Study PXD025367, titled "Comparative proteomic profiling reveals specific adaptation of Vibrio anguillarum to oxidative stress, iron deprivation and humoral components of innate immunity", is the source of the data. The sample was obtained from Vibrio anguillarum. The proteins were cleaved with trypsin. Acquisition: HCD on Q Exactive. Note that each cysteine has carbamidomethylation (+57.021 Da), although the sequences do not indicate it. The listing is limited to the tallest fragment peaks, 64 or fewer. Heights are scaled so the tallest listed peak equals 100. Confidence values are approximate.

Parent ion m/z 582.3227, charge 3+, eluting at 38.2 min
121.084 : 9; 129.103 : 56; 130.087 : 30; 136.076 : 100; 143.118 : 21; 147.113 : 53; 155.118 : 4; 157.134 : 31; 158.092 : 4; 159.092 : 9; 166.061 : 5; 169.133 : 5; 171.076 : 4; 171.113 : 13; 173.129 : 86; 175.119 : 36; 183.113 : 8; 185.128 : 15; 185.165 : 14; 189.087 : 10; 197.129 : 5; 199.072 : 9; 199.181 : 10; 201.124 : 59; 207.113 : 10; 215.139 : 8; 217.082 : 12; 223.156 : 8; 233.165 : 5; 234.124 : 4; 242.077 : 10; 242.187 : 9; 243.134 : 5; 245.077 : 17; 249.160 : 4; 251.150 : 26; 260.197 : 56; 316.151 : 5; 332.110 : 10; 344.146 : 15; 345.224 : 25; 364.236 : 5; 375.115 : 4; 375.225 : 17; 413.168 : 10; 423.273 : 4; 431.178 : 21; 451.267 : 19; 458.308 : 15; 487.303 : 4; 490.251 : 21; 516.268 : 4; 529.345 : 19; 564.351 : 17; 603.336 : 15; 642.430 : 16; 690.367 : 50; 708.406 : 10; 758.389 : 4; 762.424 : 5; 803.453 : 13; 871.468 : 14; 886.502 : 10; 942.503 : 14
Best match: SLLHLSGYALSIDDLK
Probability: 0.99
PTMs: none
Precursor error: +3.2 ppm
Intensity explained: 68%
Peptide ends: one end was not made by the enzyme
Residues whose order the peaks leave open: S1-L2, L3-H4, S6-G7
Marked peaks:
121.084 : 9 <?>; 129.103 : 56 <y1-H2O+>; 130.087 : 30 <y1-NH3+>; 136.076 : 100 <Y immonium>; 143.118 : 21 <?>; 147.113 : 53 <y1+>; 155.118 : 4 <?>; 157.134 : 31 <AL-CO internal>; 158.092 : 4 <?>; 159.092 : 9 <?>; 166.061 : 5 <?>; 169.133 : 5 <?>; 171.076 : 4 <?>; 171.113 : 13 <?>; 173.129 : 86 <a2+>; 175.119 : 36 <?>; 183.113 : 8 <b2-H2O+>; 185.128 : 15 <AL internal>; 185.165 : 14 <?>; 189.087 : 10 <?>; 197.129 : 5 <?>; 199.072 : 9 <?>; 199.181 : 10 <?>; 201.124 : 59 <b2+>; 207.113 : 10 <?>; 215.139 : 8 <?>; 217.082 : 12 <?>; 223.156 : 8 <LH-CO internal>; 233.165 : 5 <?>; 234.124 : 4 <?>; 242.077 : 10 <?>; 242.187 : 9 <y2-H2O+>; 243.134 : 5 <?>; 245.077 : 17 <?>; 249.160 : 4 <?>; 251.150 : 26 <LH internal>; 260.197 : 56 <y2+>; 316.151 : 5 <SID internal>; 332.110 : 10 <?>; 344.146 : 15 <IDD internal>; 345.224 : 25 <?>; 364.236 : 5 <LLH internal>; 375.115 : 4 <?>; 375.225 : 17 <y3+>; 413.168 : 10 <?>; 423.273 : 4 <a4+>; 431.178 : 21 <SIDD internal>; 451.267 : 19 <b4+>; 458.308 : 15 <?>; 487.303 : 4 <?>; 490.251 : 21 <y4+>; 516.268 : 4 <?>; 529.345 : 19 <?>; 564.351 : 17 <b5+>; 603.336 : 15 <y5+>; 642.430 : 16 <?>; 690.367 : 50 <y6+>; 708.406 : 10 <b7+>; 758.389 : 4 <?>; 762.424 : 5 <?>; 803.453 : 13 <y7+>; 871.468 : 14 <b8+>; 886.502 : 10 <?>; 942.503 : 14 <b9+>